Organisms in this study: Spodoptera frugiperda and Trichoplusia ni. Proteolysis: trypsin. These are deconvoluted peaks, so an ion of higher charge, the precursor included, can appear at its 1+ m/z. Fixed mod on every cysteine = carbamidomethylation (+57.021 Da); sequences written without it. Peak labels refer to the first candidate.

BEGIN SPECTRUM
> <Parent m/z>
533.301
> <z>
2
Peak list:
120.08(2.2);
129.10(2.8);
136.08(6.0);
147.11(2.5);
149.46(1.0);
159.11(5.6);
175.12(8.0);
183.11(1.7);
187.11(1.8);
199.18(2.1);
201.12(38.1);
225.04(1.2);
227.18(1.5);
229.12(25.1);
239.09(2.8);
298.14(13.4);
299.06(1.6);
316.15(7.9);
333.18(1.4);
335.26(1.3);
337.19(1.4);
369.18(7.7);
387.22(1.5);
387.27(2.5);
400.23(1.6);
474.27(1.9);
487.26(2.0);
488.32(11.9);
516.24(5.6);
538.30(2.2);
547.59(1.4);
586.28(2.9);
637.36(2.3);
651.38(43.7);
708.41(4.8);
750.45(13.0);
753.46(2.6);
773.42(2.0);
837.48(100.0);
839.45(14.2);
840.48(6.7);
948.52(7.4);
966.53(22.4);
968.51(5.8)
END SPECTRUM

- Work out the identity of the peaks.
  y1 +R at 175.12 | y3 +VL at 387.27 | y4 +T at 488.32 | y5 +Y at 651.38 | y6 +V at 750.45 | y7 +S at 837.48 | y8 +E at 966.53 | b2 +VE at 229.12 | b3 +S at 316.15 | y8-H2O at 948.52 | b3-H2O at 298.14 | a2 at 201.12 | internal SV-CO at 159.11 | internal SV at 187.11 | immonium Y at 136.08

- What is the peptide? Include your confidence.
  VESVYTVLR
ID confidence: high

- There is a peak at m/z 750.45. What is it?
  The peak at m/z 750.45 belongs to y6, i.e. the last 6 residues (VYTVLR), charge 1+.

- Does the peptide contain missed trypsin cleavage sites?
  Missed cleavages: none.

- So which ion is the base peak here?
  Assignment for m/z 837.48: y7, i.e. the last 7 residues (SVYTVLR), charge 1+.

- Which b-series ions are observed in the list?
  b2 and b3.